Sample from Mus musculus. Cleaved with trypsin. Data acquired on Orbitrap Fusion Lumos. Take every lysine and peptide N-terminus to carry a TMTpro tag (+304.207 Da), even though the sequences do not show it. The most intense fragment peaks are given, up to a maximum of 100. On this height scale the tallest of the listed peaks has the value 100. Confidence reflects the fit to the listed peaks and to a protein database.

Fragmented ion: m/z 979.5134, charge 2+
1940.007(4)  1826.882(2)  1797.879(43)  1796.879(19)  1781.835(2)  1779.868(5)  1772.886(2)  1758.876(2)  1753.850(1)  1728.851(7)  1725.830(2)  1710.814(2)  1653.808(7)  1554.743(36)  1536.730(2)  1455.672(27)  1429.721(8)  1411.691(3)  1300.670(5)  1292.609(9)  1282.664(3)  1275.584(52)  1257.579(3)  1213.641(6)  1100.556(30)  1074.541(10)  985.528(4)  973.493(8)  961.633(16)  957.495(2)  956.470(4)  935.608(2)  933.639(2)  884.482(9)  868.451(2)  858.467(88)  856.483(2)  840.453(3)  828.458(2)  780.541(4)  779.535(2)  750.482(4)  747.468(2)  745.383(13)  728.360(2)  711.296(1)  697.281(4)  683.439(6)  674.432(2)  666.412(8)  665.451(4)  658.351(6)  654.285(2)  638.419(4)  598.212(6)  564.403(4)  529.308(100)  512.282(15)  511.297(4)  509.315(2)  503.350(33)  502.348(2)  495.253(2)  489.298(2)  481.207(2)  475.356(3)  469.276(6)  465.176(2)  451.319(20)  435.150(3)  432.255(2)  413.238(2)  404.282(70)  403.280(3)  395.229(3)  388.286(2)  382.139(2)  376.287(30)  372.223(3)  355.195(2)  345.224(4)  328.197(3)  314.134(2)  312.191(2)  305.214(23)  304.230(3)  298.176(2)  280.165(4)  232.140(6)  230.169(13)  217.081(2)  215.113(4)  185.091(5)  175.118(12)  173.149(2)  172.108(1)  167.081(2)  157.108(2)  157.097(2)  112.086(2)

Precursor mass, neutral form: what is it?
The neutral mass is 1957.012 Da, from (m/z − 1.00728) × 2.

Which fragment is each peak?
mz,ion
175.118,y1
232.140,y2
345.224,y3
432.255,y4
529.308,y5
658.351,y6
745.383,y7
858.467,y8
973.493,y9
1074.541,y10
1292.609,y11
1455.672,y12
1554.743,y13
404.282,b1
503.350,b2
666.412,b3
884.482,b4
985.528,b5
1100.556,b6
1213.641,b7
1300.670,b8
1429.721,b9
157.108,y1-H2O
215.113,y2-NH3
328.197,y3-NH3
511.297,y5-H2O
512.282,y5-NH3
728.360,y7-NH3
840.453,y8-H2O
956.470,y9-NH3
1275.584,y11-NH3
1536.730,y13-H2O
1282.664,b8-H2O
1411.691,b9-H2O
376.287,a1
475.356,a2
638.419,a3
856.483,a4
157.097,internal-PS-CO
167.081,internal-PS-H2O
185.091,internal-PS
217.081,internal-TD
280.165,internal-PSI-H2O
298.176,internal-PSI
314.134,internal-SEP
355.195,internal-PSIG
382.139,internal-YW[Dioxidation]
435.150,internal-W[Dioxidation]TD
481.207,internal-VYW[Dioxidation]
598.212,internal-YW[Dioxidation]TD
112.086,Imm-R-NH3
305.214,whole tag

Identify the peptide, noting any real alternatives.
VVYW[Dioxidation]TDISEPSIGR (confidence 90%)